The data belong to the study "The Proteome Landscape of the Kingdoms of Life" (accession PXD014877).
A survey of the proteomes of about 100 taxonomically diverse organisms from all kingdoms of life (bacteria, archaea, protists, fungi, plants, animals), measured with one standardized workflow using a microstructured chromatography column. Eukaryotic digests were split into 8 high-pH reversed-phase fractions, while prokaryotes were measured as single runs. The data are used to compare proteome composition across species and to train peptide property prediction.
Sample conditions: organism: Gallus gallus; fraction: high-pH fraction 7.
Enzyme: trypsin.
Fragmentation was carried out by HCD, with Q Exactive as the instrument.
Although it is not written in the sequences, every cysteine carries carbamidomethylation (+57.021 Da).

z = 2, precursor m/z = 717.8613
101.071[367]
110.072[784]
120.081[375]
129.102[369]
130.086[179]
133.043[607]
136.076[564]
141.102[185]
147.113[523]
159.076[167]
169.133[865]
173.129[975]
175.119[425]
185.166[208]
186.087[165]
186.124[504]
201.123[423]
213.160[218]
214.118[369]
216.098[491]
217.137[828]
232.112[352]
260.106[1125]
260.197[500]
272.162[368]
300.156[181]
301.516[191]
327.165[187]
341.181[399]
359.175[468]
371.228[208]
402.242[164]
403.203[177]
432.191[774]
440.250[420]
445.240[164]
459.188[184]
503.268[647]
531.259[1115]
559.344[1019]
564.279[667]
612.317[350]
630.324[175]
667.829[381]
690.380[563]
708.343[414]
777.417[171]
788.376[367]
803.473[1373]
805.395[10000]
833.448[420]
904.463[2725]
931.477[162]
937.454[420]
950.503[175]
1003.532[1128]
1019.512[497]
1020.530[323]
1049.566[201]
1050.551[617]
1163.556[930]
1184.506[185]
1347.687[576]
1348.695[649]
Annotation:
101.07,imm Q
120.08,imm F
133.04,imm C(cam)
159.08,b2
175.12,y1
186.09,internal GQ
232.11,internal CV-CO
260.11,internal CV
272.16,b3
341.18,internal VPGS
359.18,internal CVV
403.20,y8^2
432.19,b4
503.27,a5
531.26,b5
612.32,b6-H2O
630.32,b6
708.34,y7
805.40,y8
904.46,y9
1003.53,y10
1163.56,y11
Hits:
1. TGICVVPGSGFGQR (99%)
Modified residues: only the fixed ones; Calculated mass: 1433.7085 Da; Intensity explained: 56%; Cleavages seen: 7 of 13; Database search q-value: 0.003; Termini: one end was not made by the enzyme